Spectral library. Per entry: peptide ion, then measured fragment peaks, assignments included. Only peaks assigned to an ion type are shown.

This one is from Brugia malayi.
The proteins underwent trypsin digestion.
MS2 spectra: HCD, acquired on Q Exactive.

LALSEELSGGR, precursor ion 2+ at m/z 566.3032
1018.514[166] <y10>
947.477[459] <y9>
834.393[1000] <y8>
747.360[281] <y7>
618.318[364] <y6>
557.298[79] <parent-H2O++>
489.277[325] <y5>
474.241[117] <y9++>
376.193[388] <y4>
359.166[121] <y4-NH3>
346.123[138] <int. SEE>
298.212[89] <b3>
289.161[112] <y3>
272.134[83] <y3-NH3>
259.092[84] <int. EE>
243.133[97] <int. EL>
217.081[273] <int. SE>
215.138[217] <int. EL-CO>
201.123[270] <int. LS>
199.071[97] <int. SE-H2O>
189.086[144] <int. SE-CO>
185.128[774] <b2>
183.112[133] <int. LS-H2O>
175.118[336] <y1>
173.128[231] <int. LS-CO>
158.092[269] <y1-NH3>
157.133[734] <a2>
145.060[77] <int. SG>
112.087[99] <immonium R-NH3>
102.055[158] <immonium E>
How sure: 0.99

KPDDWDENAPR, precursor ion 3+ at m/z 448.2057
757.313[348] <b6>
642.284[116] <b5>
586.293[203] <y5>
569.264[134] <y5-NH3>
568.282[132] <y5-H2O>
457.250[729] <y4>
456.207[136] <b4>
440.223[222] <y4-NH3>
343.208[423] <y3>
328.113[335] <int. PDD>
323.171[112] <b3-H2O>
272.171[682] <y2>
255.144[427] <y2-NH3>
226.155[149] <b2>
175.118[1000] <y1>
159.091[395] <immonium W>
158.092[296] <y1-NH3>
112.087[114] <immonium R-NH3>
102.055[382] <immonium E>
How sure: 0.99

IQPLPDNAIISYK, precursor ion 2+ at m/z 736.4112
1230.670[988] <y11>
1020.533[830] <y9>
923.484[79] <y8>
808.455[95] <y7>
624.333[59] <int. PDNAII>
623.374[53] <y5>
615.838[405] <y11++>
608.303[82] <int. PLPDNA>
511.249[160] <int. PDNAI>
510.770[323] <y9++>
510.291[182] <y4>
398.166[580] <int. PDNA>
397.207[200] <y3>
339.201[65] <b3>
327.129[529] <int. PDN>
310.175[130] <y2>
301.113[101] <int. DNA>
299.170[84] <int. NAI>
242.149[1000] <b2>
230.076[75] <int. DN>
225.123[396] <b2-NH3>
214.154[70] <a2>
213.086[268] <int. PD>
211.143[289] <int. PL>
186.087[69] <int. NA>
185.092[104] <int. PD-CO>
183.149[822] <int. PL-CO>
158.092[55] <int. NA-CO>
147.112[185] <y1>
136.075[304] <immonium Y>
130.086[120] <y1-NH3>
129.102[160] <y1-H2O>
101.071[96] <immonium Q>
How sure: 0.99

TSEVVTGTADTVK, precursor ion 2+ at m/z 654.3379
1119.587[77] <y11>
990.543[239] <y10>
891.474[839] <y9>
792.405[1000] <y8>
774.399[80] <y8-H2O>
691.359[482] <y7>
634.337[112] <y6>
533.291[113] <y5>
516.263[121] <b5>
462.254[117] <y4>
417.196[337] <b4>
399.185[167] <b4-H2O>
389.201[164] <a4>
347.227[219] <y3>
318.128[604] <b3>
316.149[166] <int. SEV>
300.118[884] <b3-H2O>
298.138[107] <int. SEV-H2O>
288.118[144] <int. TAD>
270.107[122] <int. TAD-H2O>
246.180[93] <y2>
229.117[223] <int. EV>
217.081[327] <int. SE>
211.107[81] <int. EV-H2O>
201.122[418] <int. VT>
199.070[245] <int. SE-H2O>
189.086[410] <b2>
183.112[295] <int. VT-H2O>
173.128[203] <int. VT-CO>
173.091[78] <int. TA>
171.076[857] <b2-H2O>
161.091[353] <a2>
159.076[168] <int. TG>
147.112[343] <y1>
141.065[117] <int. TG-H2O>
131.081[76] <int. TG-CO>
130.086[231] <y1-NH3>
129.102[360] <y1-H2O>
102.055[517] <immonium E>
How sure: 0.99